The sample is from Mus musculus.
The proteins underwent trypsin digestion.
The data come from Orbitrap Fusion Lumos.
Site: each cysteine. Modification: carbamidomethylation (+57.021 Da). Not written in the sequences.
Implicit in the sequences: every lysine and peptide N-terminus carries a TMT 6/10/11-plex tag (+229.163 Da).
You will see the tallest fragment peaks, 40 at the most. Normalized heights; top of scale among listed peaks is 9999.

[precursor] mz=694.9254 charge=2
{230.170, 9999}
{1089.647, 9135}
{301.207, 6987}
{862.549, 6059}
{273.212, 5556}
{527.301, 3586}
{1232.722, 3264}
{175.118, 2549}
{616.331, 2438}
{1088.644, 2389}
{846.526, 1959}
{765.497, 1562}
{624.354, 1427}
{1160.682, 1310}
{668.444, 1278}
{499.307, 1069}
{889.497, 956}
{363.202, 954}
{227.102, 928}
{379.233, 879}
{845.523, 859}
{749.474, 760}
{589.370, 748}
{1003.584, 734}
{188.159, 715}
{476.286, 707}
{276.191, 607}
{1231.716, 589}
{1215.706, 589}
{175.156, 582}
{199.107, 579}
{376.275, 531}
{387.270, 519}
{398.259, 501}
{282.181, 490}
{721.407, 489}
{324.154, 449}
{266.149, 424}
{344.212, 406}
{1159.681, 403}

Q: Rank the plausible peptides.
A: APEPPPALIVR
Chance of being right: 99%

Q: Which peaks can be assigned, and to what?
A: [(175.118, "y1"), (199.107, "int PE-CO"), (227.102, "int PE"), (230.170, "tag ion"), (266.149, "int PPA"), (273.212, "a1"), (282.181, "int PAL"), (301.207, "b1"), (324.154, "int PEP"), (363.202, "int PPPA"), (379.233, "int PPAL"), (387.270, "y3"), (398.259, "b2"), (476.286, "int PPPAL"), (499.307, "a3"), (527.301, "b3"), (589.370, "int PPPALI"), (624.354, "b4"), (668.444, "y6"), (721.407, "b5"), (765.497, "y7"), (845.523, "y8-NH3"), (862.549, "y8"), (889.497, "b7"), (1088.644, "y10")]

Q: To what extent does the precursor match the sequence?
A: We calculate m/z 694.9268, so the error is -2.0 ppm.

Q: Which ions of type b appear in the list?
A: b1, b2, b3, b4, b5 and b7.

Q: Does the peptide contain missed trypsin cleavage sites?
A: It has none.

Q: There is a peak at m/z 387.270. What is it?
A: m/z 387.270 is due to y3, that is, the last 3 residues (IVR), charge 1+.